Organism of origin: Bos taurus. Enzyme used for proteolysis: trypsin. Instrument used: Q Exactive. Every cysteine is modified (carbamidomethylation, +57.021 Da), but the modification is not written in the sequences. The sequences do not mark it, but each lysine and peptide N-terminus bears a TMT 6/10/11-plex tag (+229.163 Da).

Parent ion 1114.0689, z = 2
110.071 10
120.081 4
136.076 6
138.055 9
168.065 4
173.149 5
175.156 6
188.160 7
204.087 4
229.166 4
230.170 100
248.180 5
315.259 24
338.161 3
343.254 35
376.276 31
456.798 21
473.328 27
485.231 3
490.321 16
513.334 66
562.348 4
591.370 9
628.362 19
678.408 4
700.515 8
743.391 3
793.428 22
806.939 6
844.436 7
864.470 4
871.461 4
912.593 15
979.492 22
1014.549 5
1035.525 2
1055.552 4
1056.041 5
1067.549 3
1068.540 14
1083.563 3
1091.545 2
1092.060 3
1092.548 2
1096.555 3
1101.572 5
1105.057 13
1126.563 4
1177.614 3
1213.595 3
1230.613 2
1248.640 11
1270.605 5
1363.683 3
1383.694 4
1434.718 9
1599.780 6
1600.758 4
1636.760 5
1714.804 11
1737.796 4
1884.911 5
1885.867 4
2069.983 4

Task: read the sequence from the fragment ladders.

Given a precursor m/z of 1114.0689 and a charge of 2+, the neutral mass equals 2226.123 Da.

y ladder, starting at 19.018 for water plus a proton, read from the C-terminus:
y1 376.276: +357.258 = K(+229.16)
y2 513.334: +137.058 = H
y3 628.362: +115.028 = D
y4 743.391: +115.029 = D
y5 844.436: +101.045 = T
y7 1014.549: +170.113 = a gap consistent with A + V, or G + L/I
y8 1101.572: +87.023 = S
y9 1248.640: +147.068 = F
y10 1363.683: +115.043 = D
y11 1434.718: +71.035 = A
y13 1636.760: +202.042 = a gap consistent with D + S
y14 1737.796: +101.036 = T
Interval from the last y ion to the full peptide (MH+): 489.33 = a gap consistent with F + L/I, after taking off the terminal +229.16

b series (read from the N-terminus; start 1.007, a proton):
b1 343.254: +342.247 = L/I with the terminal +229.16
b2 490.321: +147.067 = F
b3 591.370: +101.049 = T
b4 678.408: +87.038 = S
b5 793.428: +115.020 = D
b6 864.470: +71.042 = A
b7 979.492: +115.022 = D
b8 1126.563: +147.071 = F
b9 1213.595: +87.032 = S
b10 1270.605: +57.010 = G
b11 1383.694: +113.089 = L/I
b13 1599.780: +216.086 = a gap consistent with D + T, or E + S
b14 1714.804: +115.024 = D
From the end of the b ladder to the whole peptide (MH+, less water): 494.32 = a gap consistent with H + K(+229.16)

The matched sequence, IFTSDADFSGITDDHK, has a theoretical mass of 2226.121 Da. These steps cannot tell L from I.

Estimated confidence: 99%
Peak assignments:
110.071: immonium H
120.081: immonium F
230.170: tag ion
315.259: a1
343.254: b1
376.276: y1
490.321: b2
513.334: y2
591.370: b3
628.362: y3
678.408: b4
743.391: y4
793.428: b5
844.436: y5
864.470: b6
979.492: b7
1014.549: y7
1083.563: y8-H2O
1101.572: y8
1105.057: p-H2O++
1126.563: b8
1213.595: b9
1230.613: y9-H2O
1248.640: y9
1270.605: b10
1363.683: y10
1383.694: b11
1434.718: y11
1599.780: b13
1636.760: y13
1714.804: b14
1737.796: y14